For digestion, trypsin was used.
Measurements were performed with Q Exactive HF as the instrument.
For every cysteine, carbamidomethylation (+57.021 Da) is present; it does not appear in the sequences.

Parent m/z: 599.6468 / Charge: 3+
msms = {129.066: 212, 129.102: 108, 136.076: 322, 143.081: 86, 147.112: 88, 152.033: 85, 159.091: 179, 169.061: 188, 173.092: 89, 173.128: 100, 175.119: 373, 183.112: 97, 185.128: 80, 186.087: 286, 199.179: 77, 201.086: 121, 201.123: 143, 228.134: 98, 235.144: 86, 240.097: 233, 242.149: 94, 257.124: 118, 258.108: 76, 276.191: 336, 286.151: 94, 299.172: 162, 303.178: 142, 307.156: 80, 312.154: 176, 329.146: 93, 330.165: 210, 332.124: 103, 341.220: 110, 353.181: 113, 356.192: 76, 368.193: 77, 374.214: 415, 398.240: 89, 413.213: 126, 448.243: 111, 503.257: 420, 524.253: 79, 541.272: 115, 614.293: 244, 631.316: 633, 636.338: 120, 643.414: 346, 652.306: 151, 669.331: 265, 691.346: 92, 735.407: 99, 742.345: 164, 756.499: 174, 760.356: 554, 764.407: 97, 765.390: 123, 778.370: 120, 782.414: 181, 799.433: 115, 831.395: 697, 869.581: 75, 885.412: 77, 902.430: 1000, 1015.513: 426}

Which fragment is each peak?
143.081: internal AA | 169.061: b2-NH3 | 173.092: internal AE-CO | 175.119: y1 | 185.128: internal LA | 186.087: b2 | 201.086: internal AE | 228.134: internal GGI | 240.097: internal EQ-H2O | 242.149: internal IQ | 257.124: internal QQ | 258.108: internal EQ | 286.151: y2-NH3 | 299.172: internal GIQ | 303.178: y2 | 307.156: y5-H2O++ | 329.146: internal AEQ | 356.192: internal QGGI | 374.214: y3 | 413.213: b5 | 503.257: y4 | 541.272: b6 | 614.293: y5-NH3 | 631.316: y5 | 652.306: b7-NH3 | 669.331: b7 | 742.345: y6-H2O | 760.356: y6 | 764.407: b8-H2O | 765.390: b8-NH3 | 782.414: b8 | 831.395: y7 | 885.412: y8-NH3 | 902.430: y8 | 1015.513: y9

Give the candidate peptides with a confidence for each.
GQGGIQQLLAAEQEAQR (confidence 99%)

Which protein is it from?
V-type proton ATPase subunit G (LOC100305477, C6SV85), residues 6 to 22 (other genes whose proteins hold it: 2).

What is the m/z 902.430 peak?
Peak m/z 902.430 -> y8: the last 8 residues (AAEQEAQR), charge 1+.

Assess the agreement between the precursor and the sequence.
The theoretical m/z is 599.6465, which gives an error of +0.5 ppm.